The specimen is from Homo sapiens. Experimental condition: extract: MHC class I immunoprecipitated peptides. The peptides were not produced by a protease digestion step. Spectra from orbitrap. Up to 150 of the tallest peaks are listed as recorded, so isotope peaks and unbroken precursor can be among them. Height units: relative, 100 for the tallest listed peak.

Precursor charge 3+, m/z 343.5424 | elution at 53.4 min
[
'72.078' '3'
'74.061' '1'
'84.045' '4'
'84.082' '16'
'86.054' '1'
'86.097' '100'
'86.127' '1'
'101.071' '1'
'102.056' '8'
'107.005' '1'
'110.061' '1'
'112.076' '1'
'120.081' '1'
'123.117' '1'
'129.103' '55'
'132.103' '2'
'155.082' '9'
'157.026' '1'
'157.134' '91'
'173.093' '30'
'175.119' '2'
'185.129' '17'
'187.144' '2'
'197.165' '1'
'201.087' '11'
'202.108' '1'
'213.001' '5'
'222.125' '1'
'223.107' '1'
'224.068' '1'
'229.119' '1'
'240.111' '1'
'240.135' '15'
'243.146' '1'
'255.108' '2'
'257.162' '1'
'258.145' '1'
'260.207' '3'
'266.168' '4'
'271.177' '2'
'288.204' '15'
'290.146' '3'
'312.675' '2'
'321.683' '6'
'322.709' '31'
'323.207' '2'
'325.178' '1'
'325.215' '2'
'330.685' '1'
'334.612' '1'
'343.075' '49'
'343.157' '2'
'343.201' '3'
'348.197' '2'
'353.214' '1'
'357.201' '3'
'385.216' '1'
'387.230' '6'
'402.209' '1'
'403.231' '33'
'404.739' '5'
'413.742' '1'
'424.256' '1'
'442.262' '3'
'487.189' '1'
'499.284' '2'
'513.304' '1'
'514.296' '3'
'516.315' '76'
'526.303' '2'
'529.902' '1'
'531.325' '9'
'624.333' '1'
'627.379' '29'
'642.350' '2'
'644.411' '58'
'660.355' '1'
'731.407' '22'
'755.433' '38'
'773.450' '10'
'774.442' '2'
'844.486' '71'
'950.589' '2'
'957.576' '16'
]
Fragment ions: 84.05 immonium E-H2O, 84.08 immonium K-NH3, 86.10 immonium L/I, 102.06 immonium E, 132.10 y1, 157.13 a2, 173.09 int. AE-CO, 185.13 b2, 201.09 int. AE, 229.12 int. LD, 240.14 int. EK-H2O, 258.15 int. EK, 271.18 y2-NH3, 288.20 y2, 322.71 y5++, 323.21 y5++ isotope, 387.23 y6++, 403.23 y3, 413.74 y7-H2O++, 499.28 y4-NH3, 513.30 b5, 516.32 y4, 627.38 y5-NH3, 644.41 y5, 773.45 y6, 844.49 y7, 957.58 y8
Best candidate: ALAEKLDRL
Probability correct: 0.99
Modified residues: none
Calculated monoisotopic mass: 1027.6026 Da
Mass error: +2.7 ppm
Matched intensity: 70%
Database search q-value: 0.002
Species: Homo sapiens